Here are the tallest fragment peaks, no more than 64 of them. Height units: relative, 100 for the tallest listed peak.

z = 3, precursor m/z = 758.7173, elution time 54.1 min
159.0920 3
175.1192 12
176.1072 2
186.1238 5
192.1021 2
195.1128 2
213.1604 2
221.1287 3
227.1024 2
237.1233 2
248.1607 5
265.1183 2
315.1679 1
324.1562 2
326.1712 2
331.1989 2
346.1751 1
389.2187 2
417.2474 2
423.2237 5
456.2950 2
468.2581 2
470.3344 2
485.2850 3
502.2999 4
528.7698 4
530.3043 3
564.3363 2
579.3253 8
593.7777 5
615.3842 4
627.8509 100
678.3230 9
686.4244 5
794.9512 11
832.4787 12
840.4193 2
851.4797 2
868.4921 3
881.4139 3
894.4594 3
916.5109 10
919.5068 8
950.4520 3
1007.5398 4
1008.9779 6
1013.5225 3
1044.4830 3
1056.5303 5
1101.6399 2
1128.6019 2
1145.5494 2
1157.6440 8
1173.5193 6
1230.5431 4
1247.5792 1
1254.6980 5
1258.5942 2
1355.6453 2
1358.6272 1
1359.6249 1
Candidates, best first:
* FTAFREEYEGKETALLVDR | 0.99
Elemental formula: C102H156N26O33; Precursor error: -1.2 ppm; Explained intensity: 20%; Cleavages seen: 11 of 18; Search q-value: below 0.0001; Observed mass: 2273.130 Da; Stretches of unproven order: F1-T2, A3-E7, E12-T13, V17-D18
Identified fragments: y1 (175.1192), y3(2+) (195.1128), a2 (221.1287), y3 (389.2187), y4 (502.2999), y5 (615.3842), y6 (686.4244), b7 (881.4139), y8 (916.5109), y17(2+) (1013.5225), b8 (1044.4830), y10 (1101.6399), b9 (1173.5193), b10 (1230.5431), b11 (1358.6272), b11 isotope (1359.6249)

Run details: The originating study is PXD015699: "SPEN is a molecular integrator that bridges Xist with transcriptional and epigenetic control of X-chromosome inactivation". The biological material was derived from Mus musculus. The sample: material: nuclear extract; extract: GFP-trap immunoprecipitate. Proteolysis: trypsin. Mass spectrometer Q Exactive HF-X, fragmentation HCD.